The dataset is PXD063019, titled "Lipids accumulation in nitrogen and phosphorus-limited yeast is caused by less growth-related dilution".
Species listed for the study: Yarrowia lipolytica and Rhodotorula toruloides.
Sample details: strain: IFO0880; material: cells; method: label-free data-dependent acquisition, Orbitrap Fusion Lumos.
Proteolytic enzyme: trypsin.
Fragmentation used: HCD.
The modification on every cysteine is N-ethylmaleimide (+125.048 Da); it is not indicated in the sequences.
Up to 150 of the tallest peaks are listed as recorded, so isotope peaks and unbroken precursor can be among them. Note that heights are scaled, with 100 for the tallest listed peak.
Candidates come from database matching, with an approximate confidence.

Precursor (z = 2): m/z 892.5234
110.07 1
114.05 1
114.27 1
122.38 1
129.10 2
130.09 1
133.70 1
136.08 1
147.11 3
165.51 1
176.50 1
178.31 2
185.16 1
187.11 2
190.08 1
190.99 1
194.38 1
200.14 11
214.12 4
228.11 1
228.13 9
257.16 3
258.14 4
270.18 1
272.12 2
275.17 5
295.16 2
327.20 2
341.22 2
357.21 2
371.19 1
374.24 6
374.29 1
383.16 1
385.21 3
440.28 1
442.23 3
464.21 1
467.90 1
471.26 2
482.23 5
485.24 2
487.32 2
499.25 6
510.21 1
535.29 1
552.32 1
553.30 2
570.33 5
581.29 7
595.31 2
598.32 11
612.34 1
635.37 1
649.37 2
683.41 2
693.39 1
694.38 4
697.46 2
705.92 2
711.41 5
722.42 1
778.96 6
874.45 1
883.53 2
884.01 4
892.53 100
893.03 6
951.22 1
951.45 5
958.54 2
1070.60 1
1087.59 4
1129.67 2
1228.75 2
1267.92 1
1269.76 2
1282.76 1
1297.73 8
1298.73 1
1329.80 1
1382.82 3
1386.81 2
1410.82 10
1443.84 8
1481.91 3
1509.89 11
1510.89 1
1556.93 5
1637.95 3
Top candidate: NILGGTVFREPIIVQK, probability 0.99
Mods: none | Formula: C82H138N22O22 | Precursor mass error: -1.9 ppm | Cleavages seen: 12 of 15 | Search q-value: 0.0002
Identified fragments:
m/z 892.53: p^2+
m/z 200.14: a2
m/z 1509.89: b14
m/z 1410.82: b13
m/z 228.13: b2
m/z 1443.84: y13
m/z 1297.73: b12
m/z 374.24: y3
m/z 893.03: p^2+ 13C
m/z 778.96: y14^2+
m/z 1556.93: y14
m/z 275.17: y2
m/z 258.14: y2-NH3
m/z 1087.59: b10
m/z 884.01: p-NH3^2+
m/z 1382.82: a13
m/z 147.11: y1
m/z 1637.95: b15
m/z 257.16: y2-H2O
m/z 649.37: b12^2+
m/z 129.10: y1-H2O
m/z 1386.81: y12
m/z 1129.67: y9
m/z 487.32: y4
m/z 471.26: b9-NH3^2+
m/z 697.46: y6
m/z 341.22: b3
m/z 705.92: b13^2+
m/z 958.54: b9
m/z 883.53: p-H2O^2+
m/z 357.21: y3-NH3
m/z 1228.75: y10
m/z 130.09: y1-NH3
m/z 722.42: y13^2+
m/z 1298.73: b12 13C
m/z 1329.80: y11
m/z 1510.89: b14 13C
m/z 535.29: b10-H2O^2+